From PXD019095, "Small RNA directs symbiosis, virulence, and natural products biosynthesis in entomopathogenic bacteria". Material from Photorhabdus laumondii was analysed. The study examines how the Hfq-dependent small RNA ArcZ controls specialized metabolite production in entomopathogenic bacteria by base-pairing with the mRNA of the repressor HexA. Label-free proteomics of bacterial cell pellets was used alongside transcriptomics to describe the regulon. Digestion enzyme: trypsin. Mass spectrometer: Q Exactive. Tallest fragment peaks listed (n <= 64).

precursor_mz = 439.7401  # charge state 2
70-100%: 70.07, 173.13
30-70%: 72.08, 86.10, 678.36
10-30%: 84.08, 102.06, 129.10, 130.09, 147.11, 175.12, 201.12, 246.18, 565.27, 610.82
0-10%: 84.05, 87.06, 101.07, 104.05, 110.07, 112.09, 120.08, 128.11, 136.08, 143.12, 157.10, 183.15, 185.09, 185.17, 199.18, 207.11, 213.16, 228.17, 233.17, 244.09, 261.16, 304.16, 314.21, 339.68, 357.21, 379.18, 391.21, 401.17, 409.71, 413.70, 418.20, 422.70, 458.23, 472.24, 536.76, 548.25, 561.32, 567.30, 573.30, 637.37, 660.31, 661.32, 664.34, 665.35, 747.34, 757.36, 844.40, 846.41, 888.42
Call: SILFNER (0.99)
PTMs: none; Theoretical neutral mass: 877.4658 Da; Precursor error: -0.1 ppm; Matched intensity: 48%; Bonds covered: 5 of 6; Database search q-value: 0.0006; Source protein: Phosphoribosylformylglycinamidine synthase (purL, Q7N1Z4); Protein's organism: Photorhabdus laumondii; Residues whose order the peaks leave open: S1-I2
Identified fragments:
173.13 → a2
86.10 → immonium L/I
678.36 → y5
565.27 → y4
201.12 → b2
102.06 → immonium E
175.12 → y1
418.20 → y3
120.08 → immonium F
233.17 → internal LF-CO
84.05 → immonium E-H2O
87.06 → immonium N
339.68 → y5++
314.21 → b3
261.16 → internal LF
548.25 → y4-NH3
112.09 → immonium R-NH3
244.09 → internal NE
304.16 → y2